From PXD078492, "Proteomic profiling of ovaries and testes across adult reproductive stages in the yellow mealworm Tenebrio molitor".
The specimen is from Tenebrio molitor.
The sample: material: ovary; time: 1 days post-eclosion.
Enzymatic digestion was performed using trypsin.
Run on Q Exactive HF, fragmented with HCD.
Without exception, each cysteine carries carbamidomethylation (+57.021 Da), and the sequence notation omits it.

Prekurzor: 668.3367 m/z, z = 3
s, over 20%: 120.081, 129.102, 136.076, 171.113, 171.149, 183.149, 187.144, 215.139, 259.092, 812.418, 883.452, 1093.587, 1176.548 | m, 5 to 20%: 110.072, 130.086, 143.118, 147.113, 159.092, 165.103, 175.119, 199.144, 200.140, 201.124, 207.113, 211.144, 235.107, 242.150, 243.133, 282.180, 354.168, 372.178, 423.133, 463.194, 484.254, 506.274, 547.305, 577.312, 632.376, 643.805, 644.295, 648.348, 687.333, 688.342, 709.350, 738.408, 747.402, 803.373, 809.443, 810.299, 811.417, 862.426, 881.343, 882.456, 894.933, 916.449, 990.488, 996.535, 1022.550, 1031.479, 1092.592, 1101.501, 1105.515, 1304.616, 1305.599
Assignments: 147.113 [y1]; 632.376 [y5]; 747.402 [y6]; 862.426 [y7]; 990.488 [y8]; 1105.515 [y9]; 1176.548 [y10]; 1304.616 [y11]; 709.350 [y12^2+]; 894.933 [y15^2+]; 215.139 [b2]; 129.102 [y1-H2O]; 130.086 [y1-NH3]; 200.140 [y3-NH3^2+]; 643.805 [y11-H2O^2+]; 644.295 [y11-NH3^2+]; 809.443 [b7-H2O]; 187.144 [a2]; 354.168 [internal-IEE-H2O]; 372.178 [internal-IEE]
Leading candidate: TIEEILQADQDDESLRK
Probability correct: 99%
Molecular formula: C83H139N23O34
Theoretical neutral mass: 2001.9855 Da
Share of listed intensity explained: 35%
Backbone bonds with an ion: 10 of 16
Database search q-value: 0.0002
From protein: Rho GDP-dissociation inhibitor 3 (GEV33_007427, A0A8J6HAT9)
Residues: 27-43
Likely co-fragmented peptide: VAAPLAYAAPYAR, 2+, precursor 667.37. Ions: 171.113 [b2]; 175.119 [y1]; 242.150 [b3]; 506.274 [y4]; 577.312 [y5]; 648.348 [y6]; 1092.592 [y10]